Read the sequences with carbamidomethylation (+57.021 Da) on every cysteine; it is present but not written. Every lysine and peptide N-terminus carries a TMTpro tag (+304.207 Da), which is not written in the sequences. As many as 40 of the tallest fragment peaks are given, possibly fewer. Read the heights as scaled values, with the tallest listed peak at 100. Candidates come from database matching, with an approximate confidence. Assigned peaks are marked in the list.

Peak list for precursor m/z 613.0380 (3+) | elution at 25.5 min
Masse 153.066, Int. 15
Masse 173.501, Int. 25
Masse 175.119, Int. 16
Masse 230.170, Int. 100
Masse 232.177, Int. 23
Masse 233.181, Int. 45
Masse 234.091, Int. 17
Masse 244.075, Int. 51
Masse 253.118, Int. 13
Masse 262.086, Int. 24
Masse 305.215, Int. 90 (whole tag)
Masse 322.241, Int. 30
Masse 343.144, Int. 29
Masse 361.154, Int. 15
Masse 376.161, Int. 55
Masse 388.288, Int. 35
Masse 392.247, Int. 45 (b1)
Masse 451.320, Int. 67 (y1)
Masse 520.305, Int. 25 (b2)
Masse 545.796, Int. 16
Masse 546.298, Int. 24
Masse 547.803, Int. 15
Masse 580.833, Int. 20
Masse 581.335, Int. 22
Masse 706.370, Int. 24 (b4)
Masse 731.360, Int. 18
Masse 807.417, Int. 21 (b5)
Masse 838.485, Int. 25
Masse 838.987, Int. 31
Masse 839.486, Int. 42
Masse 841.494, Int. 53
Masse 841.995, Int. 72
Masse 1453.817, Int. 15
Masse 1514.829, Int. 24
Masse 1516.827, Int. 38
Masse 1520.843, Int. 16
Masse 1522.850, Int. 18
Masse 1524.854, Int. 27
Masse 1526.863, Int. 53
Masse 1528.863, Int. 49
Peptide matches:
- SQGETFKK (90%)
Elemental formula: C64[13C]21H140N14[15N]6O23 | Calculated monoisotopic mass: 1836.0927 Da | Precursor mass error: -0.3 ppm | Matched intensity: 20% | Cleavages seen: 5 of 7 | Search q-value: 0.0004 | Source protein: Ecotropic viral integration site 2A (Evi2a, A6HH89) | Location: 106-113 | Residues whose order the peaks leave open: G3-E4, F6-K7

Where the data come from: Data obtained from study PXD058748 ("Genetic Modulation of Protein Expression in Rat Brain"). The sample analysed here came from Rattus norvegicus. Sample conditions: material: whole brain. The digest was prepared with trypsin. Which instrument and fragmentation? Orbitrap Fusion and HCD.